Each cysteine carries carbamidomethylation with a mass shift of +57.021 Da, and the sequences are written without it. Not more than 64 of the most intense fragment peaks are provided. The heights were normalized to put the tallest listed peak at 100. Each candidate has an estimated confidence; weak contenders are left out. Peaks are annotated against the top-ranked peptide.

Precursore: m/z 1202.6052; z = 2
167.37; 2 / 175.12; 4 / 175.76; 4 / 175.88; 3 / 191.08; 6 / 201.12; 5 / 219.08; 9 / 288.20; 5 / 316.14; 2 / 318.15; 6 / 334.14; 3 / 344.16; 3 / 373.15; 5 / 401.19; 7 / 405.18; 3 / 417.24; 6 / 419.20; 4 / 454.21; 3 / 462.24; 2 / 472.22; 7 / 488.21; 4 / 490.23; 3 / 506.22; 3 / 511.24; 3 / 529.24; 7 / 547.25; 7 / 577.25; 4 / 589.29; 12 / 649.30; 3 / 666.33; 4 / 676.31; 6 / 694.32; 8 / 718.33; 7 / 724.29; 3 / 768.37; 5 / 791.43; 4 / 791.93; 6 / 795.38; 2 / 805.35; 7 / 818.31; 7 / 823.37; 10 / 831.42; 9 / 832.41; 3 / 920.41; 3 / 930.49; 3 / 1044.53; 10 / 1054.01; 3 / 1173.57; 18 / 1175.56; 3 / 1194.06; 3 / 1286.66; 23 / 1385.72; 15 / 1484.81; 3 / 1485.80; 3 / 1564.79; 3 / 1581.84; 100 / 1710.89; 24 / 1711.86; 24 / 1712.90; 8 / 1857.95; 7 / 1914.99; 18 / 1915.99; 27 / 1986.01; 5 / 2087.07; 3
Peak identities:
y14+: 1581.84
y17+ iso1: 1915.99
y15+: 1710.89
y11+: 1286.66
y10+: 1173.57
y17+: 1914.99
y12+: 1385.72
y5+: 589.29
y9+: 1044.53
b8+: 823.37
y7+: 831.42
b2+: 219.08
b7+: 694.32
b5-H2O+: 472.22
y16+: 1857.95
b8-H2O+: 805.35
y6+: 718.33
b6+: 547.25
b4-H2O+: 401.19
b6-H2O+: 529.24
a2+: 191.08
b7-H2O+: 676.31
y14++ iso1: 791.93
y3+: 417.24
b3+: 318.15
y18+: 1986.01
VT internal: 201.12
y2+: 288.20
y1+: 175.12
b4+: 419.20
y14++: 791.43
a7+: 666.33
AGFE internal: 405.18
y13+ iso1: 1485.80
b9+: 920.41
y8+: 930.49
GFE internal: 334.14
y13+: 1484.81
y19+: 2087.07
b5+: 490.23
a5+: 462.24
Plausible peptides:
- SMVTAGFEPVVIENVLEGDELR: 99%
Chemical formula: C105H170N26O36S
Error: -1.4 ppm
Intensity explained: 81%

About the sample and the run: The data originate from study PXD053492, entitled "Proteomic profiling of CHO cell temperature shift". The sample under study is from Cricetulus griseus. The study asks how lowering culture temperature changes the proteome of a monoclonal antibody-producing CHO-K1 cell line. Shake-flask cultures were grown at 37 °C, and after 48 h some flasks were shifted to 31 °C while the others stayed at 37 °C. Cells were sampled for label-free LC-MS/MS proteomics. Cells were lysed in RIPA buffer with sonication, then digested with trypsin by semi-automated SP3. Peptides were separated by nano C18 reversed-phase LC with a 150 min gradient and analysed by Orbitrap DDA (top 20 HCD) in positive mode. Sample conditions: strain: CHO-K1 (monoclonal antibody producing); material: cells; medium: SFM-II; treatment: temperature shift to 31 °C. The proteins were cleaved with trypsin. Instrument: Orbitrap Eclipse, HCD.